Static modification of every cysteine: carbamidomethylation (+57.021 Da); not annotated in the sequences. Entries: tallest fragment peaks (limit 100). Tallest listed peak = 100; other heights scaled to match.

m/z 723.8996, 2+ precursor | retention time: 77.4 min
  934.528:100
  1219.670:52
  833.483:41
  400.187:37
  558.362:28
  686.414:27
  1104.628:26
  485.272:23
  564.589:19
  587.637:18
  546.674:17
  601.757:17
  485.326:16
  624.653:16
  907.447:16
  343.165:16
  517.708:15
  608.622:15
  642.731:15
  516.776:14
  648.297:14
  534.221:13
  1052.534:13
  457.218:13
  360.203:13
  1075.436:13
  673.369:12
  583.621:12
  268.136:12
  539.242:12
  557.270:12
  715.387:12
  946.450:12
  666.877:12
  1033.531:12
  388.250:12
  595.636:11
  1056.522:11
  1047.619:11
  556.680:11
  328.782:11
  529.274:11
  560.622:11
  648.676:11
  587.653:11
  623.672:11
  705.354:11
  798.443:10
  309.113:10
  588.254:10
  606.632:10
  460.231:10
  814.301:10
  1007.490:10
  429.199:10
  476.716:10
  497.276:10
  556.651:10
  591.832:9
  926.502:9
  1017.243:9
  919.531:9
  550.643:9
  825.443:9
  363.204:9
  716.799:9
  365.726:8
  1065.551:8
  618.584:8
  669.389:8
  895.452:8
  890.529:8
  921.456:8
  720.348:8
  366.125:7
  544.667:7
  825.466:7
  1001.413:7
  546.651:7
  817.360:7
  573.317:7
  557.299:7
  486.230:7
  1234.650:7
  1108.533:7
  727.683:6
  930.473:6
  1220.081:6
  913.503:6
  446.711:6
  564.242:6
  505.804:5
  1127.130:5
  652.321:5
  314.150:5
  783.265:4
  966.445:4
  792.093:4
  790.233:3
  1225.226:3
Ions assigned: b3 = 343.165 | y4 = 388.250 | b4 = 400.187 | y6 = 558.362 | y13++ = 666.877 | y7-NH3 = 669.389 | y7 = 686.414 | precursor-NH3++ = 715.387 | y8 = 833.483 | y9 = 934.528 | b9 = 946.450 | y10 = 1047.619 | y11 = 1104.628 | y12 = 1219.670
Proposed peptide: NIDGLTFQGLGALK, 99%
PTMs: none; Formula: C65H107N17O20; Precursor mass error: -2.2 ppm; Bond coverage: 10 of 13; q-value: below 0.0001; Protein: Leucine rich repeats and immunoglobulin like domains 3 (LRIG3, A0AAA9SF70); Location: 352-365; Species: Bos taurus; Order not fixed by the main ion series: G11-K14

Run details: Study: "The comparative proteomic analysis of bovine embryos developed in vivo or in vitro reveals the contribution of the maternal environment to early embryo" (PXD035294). The sample was sourced from Bos taurus. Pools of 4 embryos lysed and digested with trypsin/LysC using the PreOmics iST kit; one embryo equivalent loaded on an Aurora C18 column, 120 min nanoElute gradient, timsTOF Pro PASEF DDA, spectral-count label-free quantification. Sample conditions: material: pool of 4 embryos; time: 4-6 cell stage. The protein sample was treated with trypsin for digestion. Instrument of acquisition: timsTOF.